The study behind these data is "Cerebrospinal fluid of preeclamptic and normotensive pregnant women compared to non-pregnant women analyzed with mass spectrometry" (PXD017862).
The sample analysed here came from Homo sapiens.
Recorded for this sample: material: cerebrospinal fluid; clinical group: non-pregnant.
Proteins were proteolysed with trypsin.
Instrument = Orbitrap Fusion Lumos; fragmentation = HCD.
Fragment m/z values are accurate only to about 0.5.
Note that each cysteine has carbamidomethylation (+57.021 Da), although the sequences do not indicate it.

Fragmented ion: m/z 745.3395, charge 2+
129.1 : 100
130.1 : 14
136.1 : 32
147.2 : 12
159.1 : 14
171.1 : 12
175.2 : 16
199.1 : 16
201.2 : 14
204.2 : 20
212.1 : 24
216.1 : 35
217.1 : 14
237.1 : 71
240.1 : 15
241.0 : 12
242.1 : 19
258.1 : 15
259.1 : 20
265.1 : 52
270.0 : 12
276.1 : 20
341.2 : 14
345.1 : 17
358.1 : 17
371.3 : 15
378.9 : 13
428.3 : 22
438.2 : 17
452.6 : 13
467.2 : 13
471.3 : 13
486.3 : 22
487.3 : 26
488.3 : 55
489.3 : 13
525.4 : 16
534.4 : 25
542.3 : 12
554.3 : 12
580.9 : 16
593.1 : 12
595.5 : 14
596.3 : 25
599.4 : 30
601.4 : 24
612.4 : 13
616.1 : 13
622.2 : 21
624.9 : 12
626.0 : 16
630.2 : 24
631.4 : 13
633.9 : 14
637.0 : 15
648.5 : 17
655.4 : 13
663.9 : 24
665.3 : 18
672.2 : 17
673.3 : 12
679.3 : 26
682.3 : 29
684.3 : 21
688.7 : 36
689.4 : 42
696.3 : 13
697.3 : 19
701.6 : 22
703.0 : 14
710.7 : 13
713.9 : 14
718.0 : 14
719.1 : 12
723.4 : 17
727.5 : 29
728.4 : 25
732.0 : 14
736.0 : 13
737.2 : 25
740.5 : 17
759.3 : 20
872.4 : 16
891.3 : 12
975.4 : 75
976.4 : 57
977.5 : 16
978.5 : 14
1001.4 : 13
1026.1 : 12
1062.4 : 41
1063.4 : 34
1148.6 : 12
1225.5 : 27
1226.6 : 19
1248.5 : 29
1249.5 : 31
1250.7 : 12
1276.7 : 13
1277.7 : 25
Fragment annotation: 136.1 = immonium Y | 175.2 = y_1 | 237.1 = a_2 | 265.1 = b_2 | 428.3 = b_3 | 487.3 = y_4 | 488.3 = y_8^2 | 601.4 = y_5 | 975.4 = y_8 | 976.4 = y_8 M+1 | 1062.4 = y_9 | 1063.4 = y_9 M+1 | 1225.5 = y_10 | 1226.6 = y_10 M+1
Proposed peptide: TYYSPNYNPQSR (prob. 0.99)
Modifications: none; Elemental formula: C66H92N18O22; Calculated monoisotopic mass: 1488.6634 Da; Bond coverage: 6 of 11; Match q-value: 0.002; Protein: Ceruloplasmin (CP, P00450); Protein positions: 489-500; Neutral mass: 1488.664 Da; Stretches of unproven order: T1-Y2, P5-Y7, P9-S11